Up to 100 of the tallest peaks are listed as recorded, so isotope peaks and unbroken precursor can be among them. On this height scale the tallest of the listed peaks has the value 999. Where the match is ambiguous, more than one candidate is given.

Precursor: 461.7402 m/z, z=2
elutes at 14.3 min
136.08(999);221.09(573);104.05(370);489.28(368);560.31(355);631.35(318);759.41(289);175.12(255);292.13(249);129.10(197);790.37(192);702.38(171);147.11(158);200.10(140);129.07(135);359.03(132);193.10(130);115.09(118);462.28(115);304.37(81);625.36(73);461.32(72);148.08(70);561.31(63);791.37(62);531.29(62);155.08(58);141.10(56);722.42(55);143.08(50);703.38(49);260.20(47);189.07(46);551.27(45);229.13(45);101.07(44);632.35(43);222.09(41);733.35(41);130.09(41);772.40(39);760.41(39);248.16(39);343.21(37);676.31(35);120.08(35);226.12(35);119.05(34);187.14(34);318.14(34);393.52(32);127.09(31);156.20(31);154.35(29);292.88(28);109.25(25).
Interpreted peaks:
y1	175.12
y5	489.28
y6	560.31
y7	631.35
y8	702.38
y9	759.41
b2	221.09
b3	292.13
y2-NH3	229.13
a2	193.10
internal-GA-CO	101.07
internal-AA-CO	115.09
internal-GA	129.07
internal-AA	143.08
internal-GAA	200.10
imm(Y)	136.08
b2 13C	222.09
y7 13C	632.35
y8 13C	703.38
y9 13C	760.41
Interpretation: YGAAAGSVAR [99%]
PTMs: none
Chemical formula: C39H63N13O13
Calculated mass: 921.4668 Da
Mass error: -1.1 ppm
Share of listed intensity explained: 64%
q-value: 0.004
Protein match: Senescence domain-containing protein (PCOR1329_LOCUS78052, A0ABN9XM28)
Location: 387-396
Observed mass: 921.466 Da
Residues the ladder does not order: G6-A9

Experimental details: The analysed material came from Prorocentrum donghaiense. Conditions of this sample: material: cells (field phytoplankton); setting: coastal sea, dinoflagellate bloom area; extract: tryptic peptides, high-pH reversed-phase fraction. Digestion of the proteins employed trypsin. Data were collected with HCD fragmentation on Q Exactive HF.